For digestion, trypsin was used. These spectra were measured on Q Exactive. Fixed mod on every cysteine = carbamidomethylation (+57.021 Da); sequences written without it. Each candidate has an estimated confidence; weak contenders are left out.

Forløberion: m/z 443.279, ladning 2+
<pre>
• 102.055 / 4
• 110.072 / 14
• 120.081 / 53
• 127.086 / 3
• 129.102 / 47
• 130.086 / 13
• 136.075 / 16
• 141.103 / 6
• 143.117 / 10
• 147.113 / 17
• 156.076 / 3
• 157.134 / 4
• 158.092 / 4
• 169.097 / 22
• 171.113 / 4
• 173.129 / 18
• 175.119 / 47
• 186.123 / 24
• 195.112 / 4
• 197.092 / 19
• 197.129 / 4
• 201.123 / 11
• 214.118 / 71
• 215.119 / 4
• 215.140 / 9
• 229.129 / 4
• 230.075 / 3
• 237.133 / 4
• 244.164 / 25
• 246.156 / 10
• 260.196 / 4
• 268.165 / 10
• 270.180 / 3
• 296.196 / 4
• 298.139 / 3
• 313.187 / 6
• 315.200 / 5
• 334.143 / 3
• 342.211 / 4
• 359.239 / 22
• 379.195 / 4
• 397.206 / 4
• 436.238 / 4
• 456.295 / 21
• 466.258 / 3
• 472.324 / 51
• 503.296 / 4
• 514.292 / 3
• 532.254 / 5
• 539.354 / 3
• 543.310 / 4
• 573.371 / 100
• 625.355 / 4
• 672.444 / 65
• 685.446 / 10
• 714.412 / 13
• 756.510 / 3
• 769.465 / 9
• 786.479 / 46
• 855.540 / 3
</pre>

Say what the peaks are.
y1 +R = 175.119; y2 +A = 246.156; y3 +I = 359.239; y4 +L = 472.324; y5 +T = 573.371; y6 +V = 672.444; y7 +N = 786.479; b2 +VN = 214.118; b3 +V = 313.187; y1-NH3 = 158.092; y2-NH3 = 229.129; y3-NH3 = 342.211; b2-NH3 = 197.092; b4-NH3 = 397.206; a2 = 186.123; VT-CO internal = 173.129; TL-H2O internal = 197.129; VT internal = 201.123; TL internal = 215.140; b2 13C = 215.119

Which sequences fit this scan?
VNVTLIAR [firm, 99%]

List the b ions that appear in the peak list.
b2 and b3.

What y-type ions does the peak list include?
y1, y2, y3, y4, y5, y6 and y7.